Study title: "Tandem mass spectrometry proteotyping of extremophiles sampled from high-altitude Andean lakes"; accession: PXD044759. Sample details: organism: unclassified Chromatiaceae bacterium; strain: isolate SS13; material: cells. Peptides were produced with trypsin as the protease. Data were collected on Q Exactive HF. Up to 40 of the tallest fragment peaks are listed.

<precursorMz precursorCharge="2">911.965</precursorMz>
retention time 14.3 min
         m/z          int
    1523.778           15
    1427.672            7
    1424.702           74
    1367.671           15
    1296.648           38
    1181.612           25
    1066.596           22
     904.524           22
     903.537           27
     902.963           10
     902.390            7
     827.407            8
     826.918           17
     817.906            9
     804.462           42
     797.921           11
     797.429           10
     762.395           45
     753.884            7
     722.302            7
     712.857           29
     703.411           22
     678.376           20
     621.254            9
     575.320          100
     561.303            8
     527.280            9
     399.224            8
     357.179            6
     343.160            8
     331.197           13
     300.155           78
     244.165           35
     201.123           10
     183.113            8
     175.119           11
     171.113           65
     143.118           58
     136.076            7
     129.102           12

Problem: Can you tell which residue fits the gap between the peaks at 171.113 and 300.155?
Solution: Taking the difference yields 129.042, in agreement with glutamate (E), residue mass 129.043.

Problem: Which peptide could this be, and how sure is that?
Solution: {"GLEVGADDYVTKPFSPK": 0.99}

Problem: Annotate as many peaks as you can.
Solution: y1-H2O 129.102, immonium Y 136.076, a2 143.118, b2 171.113, int. VT-H2O 183.113, int. VT 201.123, y2 244.165, b3 300.155, y3 331.197, int. VGAD 343.160, int. EVGA 357.179, b4 399.224, b6 527.280, y5 575.320, y6 703.411, y13++ 712.857, y14-NH3++ 753.884, y14++ 762.395, y7 804.462, y15-H2O++ 817.906, y15++ 826.918, b9-H2O 902.390, prec-H2O++ 902.963, y8 903.537, y9 1066.596, y10 1181.612, y11 1296.648, y12 1367.671, y13 1424.702, y14 1523.778

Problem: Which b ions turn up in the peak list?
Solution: b2, b3, b4 and b6.

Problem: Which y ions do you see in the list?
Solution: y2, y3, y5, y6, y7, y8, y9, y10, y11, y12, y13, y14 and y15.

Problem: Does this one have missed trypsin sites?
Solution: No missed sites.

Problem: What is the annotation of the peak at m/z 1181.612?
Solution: The ion observed at m/z 1181.612 is y10. It represents the last 10 residues (DYVTKPFSPK), charge 1+.